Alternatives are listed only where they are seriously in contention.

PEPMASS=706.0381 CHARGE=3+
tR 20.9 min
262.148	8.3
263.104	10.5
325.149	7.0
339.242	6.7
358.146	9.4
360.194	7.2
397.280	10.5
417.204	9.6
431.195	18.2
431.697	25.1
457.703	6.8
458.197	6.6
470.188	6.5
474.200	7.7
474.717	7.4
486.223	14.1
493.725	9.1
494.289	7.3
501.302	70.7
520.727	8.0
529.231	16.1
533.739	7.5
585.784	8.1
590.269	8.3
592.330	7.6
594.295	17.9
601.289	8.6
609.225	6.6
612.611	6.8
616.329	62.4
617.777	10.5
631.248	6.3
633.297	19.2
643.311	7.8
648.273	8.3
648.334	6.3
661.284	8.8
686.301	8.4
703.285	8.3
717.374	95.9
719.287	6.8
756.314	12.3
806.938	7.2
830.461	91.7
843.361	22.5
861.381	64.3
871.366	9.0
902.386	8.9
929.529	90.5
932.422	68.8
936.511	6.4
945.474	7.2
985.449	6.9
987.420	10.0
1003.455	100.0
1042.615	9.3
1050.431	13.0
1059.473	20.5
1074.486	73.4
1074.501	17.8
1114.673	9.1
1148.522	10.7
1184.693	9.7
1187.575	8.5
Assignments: 501.302 y5 | 616.329 y6 +D | 717.374 y7 +T | 830.461 y8 +I | 929.529 y9 +V | 1042.615 y10 +I | 1184.693 y12 +AA | 486.223 b5 | 633.297 b6 +F | 861.381 b8 +NN | 932.422 b9 +A | 1003.455 b10 +A | 1074.501 b11 +A | 1187.575 b12 +I | 806.938 y16-H2O++ | 843.361 b8-H2O | 985.449 b10-H2O | 397.280 int AIVI
ID: NVSNAFNNAAAIVITDPVTGK (99%)
Molecular formula: C92H150N26O31; Error: -1.7 ppm; Explained intensity: 61%; Source protein: Chromatin structure-remodeling complex subunit RSC9 (RSC9, Q03124); Protein positions: 444-464; Precursor neutral mass: 2115.092 Da; Residues whose order the peaks leave open: N1-A5, P17-K21

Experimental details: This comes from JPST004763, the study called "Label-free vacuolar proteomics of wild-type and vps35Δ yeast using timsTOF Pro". The sample under study is from Saccharomyces cerevisiae. The sample: strain: BY4741; material: isolated vacuoles; genotype: vps35 deletion; time: stationary phase. The digesting enzyme was trypsin. MS/MS acquired on timsTOF Pro.